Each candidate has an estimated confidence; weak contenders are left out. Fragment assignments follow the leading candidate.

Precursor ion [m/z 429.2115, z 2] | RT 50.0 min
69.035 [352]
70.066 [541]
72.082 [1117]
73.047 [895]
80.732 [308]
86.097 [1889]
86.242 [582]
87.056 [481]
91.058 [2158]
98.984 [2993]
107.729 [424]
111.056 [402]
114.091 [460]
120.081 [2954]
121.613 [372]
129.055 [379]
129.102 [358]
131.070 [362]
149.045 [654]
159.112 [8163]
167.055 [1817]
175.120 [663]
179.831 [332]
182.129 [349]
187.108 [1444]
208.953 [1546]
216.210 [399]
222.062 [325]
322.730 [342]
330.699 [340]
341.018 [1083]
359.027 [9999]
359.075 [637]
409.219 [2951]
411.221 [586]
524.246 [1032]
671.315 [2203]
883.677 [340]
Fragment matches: imm V = 72.08, imm F = 120.08, a2 = 159.11, y1 = 175.12, b2 = 187.11, y3 = 409.22, y4 = 524.25, y5 = 671.32
Ranked matches:
  SVFDSFR | 95%
Formula: C39H56N10O12; Calculated monoisotopic mass: 856.4079 Da; Matched intensity: 39%; From protein: AB hydrolase-1 domain-containing protein (ASPBRDRAFT_49006, A0A1L9U3X5); Organism: Aspergillus brasiliensis; Neutral mass: 856.408 Da

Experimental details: Derived from Aspergillus brasiliensis CBS 101740. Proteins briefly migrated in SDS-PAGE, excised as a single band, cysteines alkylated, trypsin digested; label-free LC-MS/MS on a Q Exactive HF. Sample details: strain: CBS 101740; material: conidia; treatment: pulsed light; dose: 1.24 J/cm2. Enzyme used for proteolysis: trypsin. Instrument of acquisition: Q Exactive HF.